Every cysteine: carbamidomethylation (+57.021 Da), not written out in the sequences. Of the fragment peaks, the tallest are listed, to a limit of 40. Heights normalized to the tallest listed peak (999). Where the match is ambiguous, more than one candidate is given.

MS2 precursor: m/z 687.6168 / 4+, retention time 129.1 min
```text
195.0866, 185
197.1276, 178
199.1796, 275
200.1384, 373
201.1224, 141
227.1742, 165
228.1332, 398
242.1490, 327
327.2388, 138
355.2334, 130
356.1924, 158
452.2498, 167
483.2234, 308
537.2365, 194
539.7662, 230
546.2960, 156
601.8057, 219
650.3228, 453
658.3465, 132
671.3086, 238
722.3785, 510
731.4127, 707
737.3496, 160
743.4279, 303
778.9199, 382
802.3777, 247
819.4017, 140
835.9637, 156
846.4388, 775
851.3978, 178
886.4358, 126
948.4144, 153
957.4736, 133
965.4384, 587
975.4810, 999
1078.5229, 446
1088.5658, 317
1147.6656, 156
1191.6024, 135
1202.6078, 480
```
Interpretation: GHLDNISNNLLIGAINIEN(+0.98)GKANSVR
Posterior probability: 99%
Also possible: nothing close
Monoisotopic mass: 2746.4362 Da
Precursor mass error: +0.7 ppm
Matched intensity: 84%
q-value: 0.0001
Protein's organism: Mus musculus
Order not fixed by the main ion series: G1-H2, L3-N5, G13-A14, G20-K21, A22-R26
Explained peaks:
975.48 y_9
846.44 y_8
731.41 y_7
965.44 b_9
722.38 y_14²⁺
1202.61 y_11
650.32 b_6
1078.52 b_10
228.13 int NI
778.92 y_15²⁺
200.14 int KA
242.15 int IGA
1088.57 y_10
483.22 b_9²⁺
199.18 int LL-CO
539.77 b_10²⁺
601.81 y_11²⁺
537.24 b_5
195.09 b_2
851.40 b_8
227.17 int LL
737.35 b_7
356.19 int GAIN
546.30 y_5
948.41 b_9-NH3
201.12 int IS
1191.60 b_11
957.47 y_9-H2O
658.35 y_12²⁺
355.23 int LIGA

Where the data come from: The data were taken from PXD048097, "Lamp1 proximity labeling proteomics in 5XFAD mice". The sample material stems from Mus musculus. Conditions of this sample: treatment: proximity labeling with Lamp1 bait. Peptides were generated by digestion with trypsin. Spectra were acquired by HCD fragmentation; the instrument was Q Exactive.